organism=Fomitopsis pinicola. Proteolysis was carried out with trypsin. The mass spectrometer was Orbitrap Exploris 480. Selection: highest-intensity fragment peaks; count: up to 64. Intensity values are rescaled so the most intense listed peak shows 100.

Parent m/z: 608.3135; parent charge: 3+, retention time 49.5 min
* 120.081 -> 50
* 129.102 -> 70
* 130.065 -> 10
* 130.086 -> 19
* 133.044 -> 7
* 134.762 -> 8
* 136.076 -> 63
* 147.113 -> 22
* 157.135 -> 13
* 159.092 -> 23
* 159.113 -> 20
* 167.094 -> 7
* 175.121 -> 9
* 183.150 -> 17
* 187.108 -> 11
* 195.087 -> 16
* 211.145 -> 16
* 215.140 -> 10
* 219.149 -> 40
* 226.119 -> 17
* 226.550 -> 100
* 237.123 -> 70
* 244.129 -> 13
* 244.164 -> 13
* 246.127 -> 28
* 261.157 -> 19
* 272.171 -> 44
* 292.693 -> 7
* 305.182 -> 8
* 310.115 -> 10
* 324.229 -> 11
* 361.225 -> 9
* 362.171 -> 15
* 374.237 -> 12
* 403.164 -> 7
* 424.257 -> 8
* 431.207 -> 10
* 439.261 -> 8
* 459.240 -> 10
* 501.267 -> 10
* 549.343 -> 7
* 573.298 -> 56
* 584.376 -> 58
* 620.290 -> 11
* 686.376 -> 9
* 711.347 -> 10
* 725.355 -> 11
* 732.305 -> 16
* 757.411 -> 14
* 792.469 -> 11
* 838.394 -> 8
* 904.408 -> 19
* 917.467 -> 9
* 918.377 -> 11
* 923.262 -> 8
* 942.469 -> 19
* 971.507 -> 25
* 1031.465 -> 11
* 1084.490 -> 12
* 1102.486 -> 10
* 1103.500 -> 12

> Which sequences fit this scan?
  TYGHDGTWIAHPLINK [near certain]

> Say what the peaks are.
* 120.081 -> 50 n/a
* 129.102 -> 70 y1-H2O+
* 130.065 -> 10 n/a
* 130.086 -> 19 y1-NH3+
* 133.044 -> 7 n/a
* 134.762 -> 8 n/a
* 136.076 -> 63 imm. Y
* 147.113 -> 22 y1+
* 157.135 -> 13 n/a
* 159.092 -> 23 imm. W
* 159.113 -> 20 n/a
* 167.094 -> 7 n/a
* 175.121 -> 9 n/a
* 183.150 -> 17 n/a
* 187.108 -> 11 n/a
* 195.087 -> 16 n/a
* 211.145 -> 16 n/a
* 215.140 -> 10 n/a
* 219.149 -> 40 n/a
* 226.119 -> 17 n/a
* 226.550 -> 100 n/a
* 237.123 -> 70 a2+
* 244.129 -> 13 y2-NH3+
* 244.164 -> 13 y4++
* 246.127 -> 28 n/a
* 261.157 -> 19 y2+
* 272.171 -> 44 n/a
* 292.693 -> 7 y5++
* 305.182 -> 8 n/a
* 310.115 -> 10 GHD internal
* 324.229 -> 11 PLI internal
* 361.225 -> 9 y6++
* 362.171 -> 15 n/a
* 374.237 -> 12 y3+
* 403.164 -> 7 n/a
* 424.257 -> 8 n/a
* 431.207 -> 10 n/a
* 439.261 -> 8 n/a
* 459.240 -> 10 n/a
* 501.267 -> 10 y13+++
* 549.343 -> 7 n/a
* 573.298 -> 56 n/a
* 584.376 -> 58 y5+
* 620.290 -> 11 b11++
* 686.376 -> 9 n/a
* 711.347 -> 10 n/a
* 725.355 -> 11 b13++
* 732.305 -> 16 b7+
* 757.411 -> 14 n/a
* 792.469 -> 11 y7+
* 838.394 -> 8 n/a
* 904.408 -> 19 n/a
* 917.467 -> 9 n/a
* 918.377 -> 11 b8+
* 923.262 -> 8 n/a
* 942.469 -> 19 n/a
* 971.507 -> 25 n/a
* 1031.465 -> 11 b9+
* 1084.490 -> 12 b10-H2O+
* 1102.486 -> 10 b10+
* 1103.500 -> 12 n/a